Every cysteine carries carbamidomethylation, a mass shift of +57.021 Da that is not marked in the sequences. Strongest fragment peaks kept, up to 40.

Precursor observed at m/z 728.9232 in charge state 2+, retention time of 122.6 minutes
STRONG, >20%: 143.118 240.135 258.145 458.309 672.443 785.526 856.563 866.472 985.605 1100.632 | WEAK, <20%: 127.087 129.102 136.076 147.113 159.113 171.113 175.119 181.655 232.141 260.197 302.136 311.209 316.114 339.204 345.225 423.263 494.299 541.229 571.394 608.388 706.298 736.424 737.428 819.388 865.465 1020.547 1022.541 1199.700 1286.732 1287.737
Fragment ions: 1100.632 (y10) | 672.443 (y6) | 785.526 (y7) | 856.563 (y8) | 985.605 (y9) | 143.118 (a2) | 258.145 (b3) | 240.135 (b3-18) | 458.309 (y4) | 1287.737 (y12 iso1) | 1286.732 (y12) | 345.225 (y3) | 232.141 (y2) | 1199.700 (y11) | 339.204 (b4-18) | 571.394 (y5) | 171.113 (b2) | 175.119 (y1) | 302.136 (internal-SVD) | 316.114 (internal-DEA)
Likeliest peptide: GLSVDEAITLLLGR, probability 99%
Mass error: +1.5 ppm
Bonds covered: 12 of 13
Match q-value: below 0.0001
Protein match: Glycerol-3-phosphate dehydrogenase [NAD(P)+] 2 (gpsA2, P9WN77)
Location: 316-329
Organism: Mycobacterium tuberculosis

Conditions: The biological material was derived from Mycobacterium tuberculosis H37Rv. The peptides result from digestion with trypsin. Instrument of acquisition: Orbitrap Eclipse.